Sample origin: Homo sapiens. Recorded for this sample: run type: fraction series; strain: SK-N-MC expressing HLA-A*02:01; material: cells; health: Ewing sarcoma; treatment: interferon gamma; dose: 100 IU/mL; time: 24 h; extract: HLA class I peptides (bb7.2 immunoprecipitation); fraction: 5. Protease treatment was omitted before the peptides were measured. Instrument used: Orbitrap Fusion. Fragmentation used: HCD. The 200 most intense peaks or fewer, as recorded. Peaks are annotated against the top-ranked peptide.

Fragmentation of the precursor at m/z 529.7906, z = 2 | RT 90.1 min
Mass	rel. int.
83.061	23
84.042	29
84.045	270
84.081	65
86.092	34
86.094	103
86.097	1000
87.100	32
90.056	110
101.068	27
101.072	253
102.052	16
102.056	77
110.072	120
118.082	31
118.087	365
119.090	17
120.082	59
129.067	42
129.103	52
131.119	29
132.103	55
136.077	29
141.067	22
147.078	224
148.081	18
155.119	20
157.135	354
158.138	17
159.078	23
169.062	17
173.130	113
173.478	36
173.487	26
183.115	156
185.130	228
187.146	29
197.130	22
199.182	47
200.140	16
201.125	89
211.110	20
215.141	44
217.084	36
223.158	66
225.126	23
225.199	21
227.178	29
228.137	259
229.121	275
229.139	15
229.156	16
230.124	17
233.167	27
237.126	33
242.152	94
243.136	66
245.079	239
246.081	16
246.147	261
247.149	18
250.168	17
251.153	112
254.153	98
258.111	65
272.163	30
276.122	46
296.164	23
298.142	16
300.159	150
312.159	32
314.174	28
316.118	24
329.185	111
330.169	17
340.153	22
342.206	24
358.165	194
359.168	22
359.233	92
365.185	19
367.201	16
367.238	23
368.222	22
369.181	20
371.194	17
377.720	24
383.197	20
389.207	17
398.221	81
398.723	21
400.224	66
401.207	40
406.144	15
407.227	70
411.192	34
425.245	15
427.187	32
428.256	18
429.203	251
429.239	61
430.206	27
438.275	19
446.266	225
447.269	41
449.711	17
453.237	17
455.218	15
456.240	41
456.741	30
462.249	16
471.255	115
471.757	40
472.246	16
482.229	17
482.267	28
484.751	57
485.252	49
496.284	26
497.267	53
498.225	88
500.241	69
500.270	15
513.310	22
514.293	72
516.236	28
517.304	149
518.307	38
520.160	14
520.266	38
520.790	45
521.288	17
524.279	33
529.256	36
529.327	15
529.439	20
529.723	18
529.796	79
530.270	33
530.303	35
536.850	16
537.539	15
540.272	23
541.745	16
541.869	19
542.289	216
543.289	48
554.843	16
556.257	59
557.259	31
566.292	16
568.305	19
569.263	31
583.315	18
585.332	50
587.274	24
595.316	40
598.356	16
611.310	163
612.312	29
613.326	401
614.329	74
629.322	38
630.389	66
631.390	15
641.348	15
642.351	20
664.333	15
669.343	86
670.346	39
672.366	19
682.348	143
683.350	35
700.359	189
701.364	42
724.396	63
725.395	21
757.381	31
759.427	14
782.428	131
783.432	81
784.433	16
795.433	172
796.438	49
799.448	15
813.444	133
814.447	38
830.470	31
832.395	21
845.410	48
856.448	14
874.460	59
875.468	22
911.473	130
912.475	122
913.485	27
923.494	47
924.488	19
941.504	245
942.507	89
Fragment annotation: 118.087: y1; 246.147: y2; 359.233: y3; 446.266: y4; 517.304: y5; 630.389: y6; 759.427: y7; 874.460: y8; 185.130: b2; 300.159: b3; 429.203: b4; 542.289: b5; 613.326: b6; 700.359: b7; 813.444: b8; 941.504: b9; 228.137: y2-H2O; 229.121: y2-NH3; 342.206: y3-NH3; 428.256: y4-H2O; 429.239: y4-NH3; 856.448: y8-H2O; 411.192: b4-H2O; 524.279: b5-H2O; 595.316: b6-H2O; 682.348: b7-H2O; 795.433: b8-H2O; 923.494: b9-H2O; 157.135: a2; 272.163: a3; 401.207: a4; 514.293: a5; 585.332: a6; 672.366: a7; 520.790: parent-H2O 2+; 529.796: parent 2+; 141.067: internal AS-H2O; 159.078: internal AS; 173.130: internal SL-CO; 183.115: internal SL-H2O; 201.125: internal SL; 215.141: internal EL-CO; 217.084: internal DE-CO; 225.126: internal EL-H2O; 242.152: internal LQ; 243.136: internal EL; 245.079: internal DE; 296.164: internal ELA-H2O; 314.174: internal ELA; 329.185: internal SLQ; 340.153: internal LDE-H2O; 358.165: internal LDE; 400.224: internal ASLQ; 84.045: imm. E-H2O; 86.097: imm. L/I; 101.072: imm. Q; 102.056: imm. E; 87.100: imm. L/I M+1; 119.090: y1 M+1; 158.138: a2 M+1; 229.139: y2-H2O M+1; 230.124: y2-NH3 M+1; 246.081: internal DE M+1; 247.149: y2 M+1; 359.168: internal LDE M+1; 430.206: b4 M+1; 447.269: y4 M+1; 518.307: y5 M+1; 521.288: parent-H2O 2+ M+1; 543.289: b5 M+1; 614.329: b6 M+1; 631.390: y6 M+1; 683.350: b7-H2O M+1; 701.364: b7 M+1; 796.438: b8-H2O M+1; 814.447: b8 M+1; 875.468: y8 M+1; 942.507: b9 M+1
Best match: ALDELASLQV (prob. 99%)
Calculated monoisotopic mass: 1057.5655 Da
Intensity explained: 64%
Bond coverage: 8 of 9
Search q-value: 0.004
Protein match: PC4 and SFRS1-interacting protein (PSIP1, O75475)
Protein's organism: Homo sapiens
Precursor neutral mass: 1057.567 Da
Residues the ladder does not order: A1-L2